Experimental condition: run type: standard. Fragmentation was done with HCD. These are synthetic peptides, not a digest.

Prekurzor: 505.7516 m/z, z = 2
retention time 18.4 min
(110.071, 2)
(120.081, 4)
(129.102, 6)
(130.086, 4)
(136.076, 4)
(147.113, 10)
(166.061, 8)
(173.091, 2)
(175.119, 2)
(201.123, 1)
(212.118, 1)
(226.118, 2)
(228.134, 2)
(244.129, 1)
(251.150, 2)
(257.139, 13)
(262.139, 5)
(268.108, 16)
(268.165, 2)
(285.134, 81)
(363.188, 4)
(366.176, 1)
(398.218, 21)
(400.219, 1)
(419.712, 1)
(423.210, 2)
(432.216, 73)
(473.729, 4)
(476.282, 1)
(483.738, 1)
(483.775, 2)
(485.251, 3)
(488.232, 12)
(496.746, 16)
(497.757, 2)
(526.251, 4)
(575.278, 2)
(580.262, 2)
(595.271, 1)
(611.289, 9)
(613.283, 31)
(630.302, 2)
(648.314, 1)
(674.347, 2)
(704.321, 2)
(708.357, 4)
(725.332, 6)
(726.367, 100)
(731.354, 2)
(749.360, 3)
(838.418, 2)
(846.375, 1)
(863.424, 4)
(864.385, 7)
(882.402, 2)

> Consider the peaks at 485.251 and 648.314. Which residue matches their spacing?
The residue mass of tyrosine (Y) is 163.063, which matches the gap of 163.063.

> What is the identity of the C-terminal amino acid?
Lysine (K).

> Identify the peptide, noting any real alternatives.
FHLSYTDK
Match confidence: 99%

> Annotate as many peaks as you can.
110.07 imm. H | 120.08 imm. F | 129.10 y1-18 | 130.09 y1-17 | 136.08 imm. Y | 147.11 y1 | 201.12 int(LS) | 244.13 y2-18 | 251.15 int(HL) | 257.14 a2 | 262.14 y2 | 285.13 b2 | 363.19 y3 | 366.18 b6-18^2+ | 398.22 b3 | 423.21 y7-18^2+ | 432.22 y7^2+ | 485.25 b4 | 496.75 precursor-18^2+ | 526.25 y4 | 595.27 y5-18 | 613.28 y5 | 630.30 b5-18 | 648.31 b5 | 708.36 y6-18 | 726.37 y6 | 731.35 b6-18 | 749.36 b6 | 846.38 b7-18 | 863.42 y7 | 864.39 b7

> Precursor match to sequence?
The m/z should be 505.7507 in theory, so the error is +1.7 ppm.

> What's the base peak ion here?
m/z 726.367 is identified as y6, representing the last 6 residues (LSYTDK), charge 1+.

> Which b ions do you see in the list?
b2, b3, b4, b5, b6 and b7.